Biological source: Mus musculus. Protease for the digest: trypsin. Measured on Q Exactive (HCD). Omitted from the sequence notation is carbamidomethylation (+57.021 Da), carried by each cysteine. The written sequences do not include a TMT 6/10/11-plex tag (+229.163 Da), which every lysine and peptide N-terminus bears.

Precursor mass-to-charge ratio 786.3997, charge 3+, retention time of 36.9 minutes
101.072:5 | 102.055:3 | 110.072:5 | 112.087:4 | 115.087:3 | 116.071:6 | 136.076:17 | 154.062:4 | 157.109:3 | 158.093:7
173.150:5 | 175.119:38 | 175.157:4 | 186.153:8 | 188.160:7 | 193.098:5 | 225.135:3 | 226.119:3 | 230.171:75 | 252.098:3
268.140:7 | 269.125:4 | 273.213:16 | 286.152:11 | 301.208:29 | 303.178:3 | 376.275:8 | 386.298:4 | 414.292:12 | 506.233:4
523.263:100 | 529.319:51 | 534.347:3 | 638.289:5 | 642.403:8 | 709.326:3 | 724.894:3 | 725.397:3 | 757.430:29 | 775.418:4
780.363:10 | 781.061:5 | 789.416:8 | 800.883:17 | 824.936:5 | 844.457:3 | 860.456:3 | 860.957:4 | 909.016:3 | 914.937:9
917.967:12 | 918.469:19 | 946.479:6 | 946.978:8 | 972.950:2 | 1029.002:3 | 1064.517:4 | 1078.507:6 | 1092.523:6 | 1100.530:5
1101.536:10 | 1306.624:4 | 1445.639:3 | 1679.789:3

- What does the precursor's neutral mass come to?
  2356.177 Da, the result of (m/z minus 1.00728) times 3.

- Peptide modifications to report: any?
  No, none.

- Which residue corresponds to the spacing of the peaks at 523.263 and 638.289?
  The separation is 115.026, consistent with aspartate (D) at residue mass 115.027.

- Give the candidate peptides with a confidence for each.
  ALDLDSSCKEAADGYQR, 99%

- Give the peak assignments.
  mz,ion
101.072,immonium Q
102.055,immonium E
112.087,immonium R-NH3
136.076,immonium Y
157.109,y1-H2O
158.093,y1-NH3
175.119,y1
230.171,intact tag
273.213,a1
286.152,y2-NH3
301.208,b1
303.178,y2
386.298,a2
414.292,b2
506.233,y4-NH3
523.263,y4
529.319,b3
638.289,y5
642.403,b4
709.326,y6
724.894,b9 2+
725.397,b9 2+ M+1
757.430,b5
780.363,y7
789.416,b10 2+
800.883,y12 2+
824.936,b11 2+
844.457,b6
860.456,b12 2+
860.957,b12 2+ M+1
914.937,y14 2+
917.967,b13 2+
918.469,b13 2+ M+1
946.479,b14 2+
946.978,b14 2+ M+1
1029.002,y16 2+

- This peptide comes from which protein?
  Stress-induced-phosphoprotein 1 (Stip1, Q60864), residues 454 to 470.

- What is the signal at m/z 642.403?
  The identity of the m/z 642.403 peak is b4: the first 4 residues (ALDL), charge 1+.

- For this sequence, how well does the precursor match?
  With a calculated m/z of 786.3984, the error comes to +1.6 ppm.

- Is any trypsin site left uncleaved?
  The enzyme failed to cut after K9, giving a count of 1.